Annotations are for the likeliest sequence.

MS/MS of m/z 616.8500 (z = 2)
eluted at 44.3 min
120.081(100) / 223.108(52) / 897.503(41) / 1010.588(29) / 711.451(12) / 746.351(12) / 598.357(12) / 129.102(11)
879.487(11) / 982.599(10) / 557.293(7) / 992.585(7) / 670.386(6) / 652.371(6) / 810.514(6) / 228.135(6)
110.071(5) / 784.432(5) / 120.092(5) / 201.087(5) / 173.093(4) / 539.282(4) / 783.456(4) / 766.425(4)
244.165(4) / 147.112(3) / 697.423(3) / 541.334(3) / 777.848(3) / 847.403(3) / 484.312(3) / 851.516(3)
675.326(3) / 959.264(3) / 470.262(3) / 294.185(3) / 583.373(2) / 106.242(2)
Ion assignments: {"imm. F": 120.081, "y2": 223.108, "b9": 897.503, "b10": 1010.588, "b9-18": 879.487, "a10": 982.599, "b5": 557.293, "b10-18": 992.585, "b6-18": 652.371, "internal LGG": 228.135, "b2": 201.087, "a2": 173.093, "b5-18": 539.282, "b7": 783.456, "internal KEIL": 484.312}
ID: EAVKEILGGLFG, secure, 99%
PTMs: none
Elemental formula: C57H93N13O17
Theoretical neutral mass: 1231.6812 Da
Share of listed intensity explained: 71%
Bond coverage: 5 of 11
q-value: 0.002
Source protein: Putative outer membrane protein (Celly_1932, F0RD54)
Protein's organism: Cellulophaga lytica
Neutral mass: 1231.685 Da

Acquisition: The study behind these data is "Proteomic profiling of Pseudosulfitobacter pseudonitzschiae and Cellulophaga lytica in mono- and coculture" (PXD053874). Species in the dataset: Cellulophaga lytica and Pseudosulfitobacter pseudonitzschiae. Experimental condition: material: cells from agar colonies; medium: RMAR agar (1.2% agar). Protease used: trypsin. Which instrument and fragmentation? Orbitrap Exploris 480 and HCD.